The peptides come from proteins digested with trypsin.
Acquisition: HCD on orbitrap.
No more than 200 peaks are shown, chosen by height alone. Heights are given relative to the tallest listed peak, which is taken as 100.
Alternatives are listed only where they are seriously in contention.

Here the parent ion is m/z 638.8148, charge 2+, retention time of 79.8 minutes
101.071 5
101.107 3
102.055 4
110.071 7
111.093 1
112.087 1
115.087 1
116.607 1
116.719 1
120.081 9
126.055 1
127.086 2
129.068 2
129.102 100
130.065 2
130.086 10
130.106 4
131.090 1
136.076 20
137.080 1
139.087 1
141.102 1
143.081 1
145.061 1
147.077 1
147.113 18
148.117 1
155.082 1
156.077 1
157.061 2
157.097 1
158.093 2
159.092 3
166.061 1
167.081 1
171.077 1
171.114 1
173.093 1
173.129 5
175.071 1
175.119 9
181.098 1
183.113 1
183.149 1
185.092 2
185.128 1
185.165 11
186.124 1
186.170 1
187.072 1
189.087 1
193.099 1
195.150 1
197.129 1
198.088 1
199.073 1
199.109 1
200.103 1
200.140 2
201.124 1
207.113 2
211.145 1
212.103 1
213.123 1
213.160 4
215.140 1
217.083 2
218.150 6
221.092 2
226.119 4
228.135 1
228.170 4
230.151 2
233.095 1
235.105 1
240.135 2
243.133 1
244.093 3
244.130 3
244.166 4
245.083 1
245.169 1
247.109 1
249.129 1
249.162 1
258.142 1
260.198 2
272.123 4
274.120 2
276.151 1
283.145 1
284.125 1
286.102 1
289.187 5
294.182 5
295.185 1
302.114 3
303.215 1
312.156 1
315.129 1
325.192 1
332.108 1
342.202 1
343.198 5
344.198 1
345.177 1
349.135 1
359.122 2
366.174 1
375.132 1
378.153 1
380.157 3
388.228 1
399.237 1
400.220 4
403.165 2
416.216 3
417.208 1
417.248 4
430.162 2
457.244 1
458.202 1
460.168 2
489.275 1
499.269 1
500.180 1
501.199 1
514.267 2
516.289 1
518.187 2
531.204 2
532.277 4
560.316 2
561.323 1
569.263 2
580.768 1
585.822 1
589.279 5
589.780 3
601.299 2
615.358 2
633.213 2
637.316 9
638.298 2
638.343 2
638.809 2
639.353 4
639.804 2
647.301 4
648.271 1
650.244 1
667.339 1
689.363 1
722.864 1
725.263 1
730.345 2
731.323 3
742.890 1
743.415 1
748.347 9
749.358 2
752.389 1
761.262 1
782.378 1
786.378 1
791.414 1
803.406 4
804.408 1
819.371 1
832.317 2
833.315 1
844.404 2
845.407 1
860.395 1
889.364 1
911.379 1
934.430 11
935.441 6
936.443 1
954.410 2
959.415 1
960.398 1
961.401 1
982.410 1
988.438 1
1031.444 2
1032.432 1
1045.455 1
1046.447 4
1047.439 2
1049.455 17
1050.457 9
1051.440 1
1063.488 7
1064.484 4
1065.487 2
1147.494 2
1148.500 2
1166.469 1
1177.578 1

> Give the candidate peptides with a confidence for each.
VKDWTDDQAAK, 0.99

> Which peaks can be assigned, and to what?
- Imm-Q, 101.071
- Imm-K, 101.107
- y1-18, 129.102
- y1-17, 130.086
- y1-18 iso1, 130.106
- y1-17 iso1, 131.090
- y1, 147.113
- y1 iso1, 148.117
- Imm-W, 159.092
- y2-18, 200.140
- y2-17, 201.124
- b2-17, 211.145
- y2, 218.150
- b2, 228.170
- y3, 289.187
- int DQA, 315.129
- b3-18, 325.192
- int TDD, 332.108
- b3, 343.198
- b3 iso1, 344.198
- int DDQ, 359.122
- y4-18, 399.237
- y4-17, 400.220
- int DWT, 403.165
- y4, 417.248
- int TDDQ, 460.168
- y5-18, 514.267
- int DWTD, 518.187
- y5, 532.277
- y10-17^2+, 580.768
- y10^2+, 589.279
- y10^2+ iso1, 589.780
- parent^2+, 638.809
- y6, 647.301
- y7-18, 730.345
- y7-17, 731.323
- y7, 748.347
- y8, 934.430
- y8 iso1, 935.441
- y8 iso2, 936.443
- b8, 988.438
- y9-18, 1031.444
- y9-17, 1032.432
- y9, 1049.455
- y9 iso1, 1050.457

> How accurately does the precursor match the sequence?
Referenced to the computed m/z of 638.8120, the error is +4.3 ppm.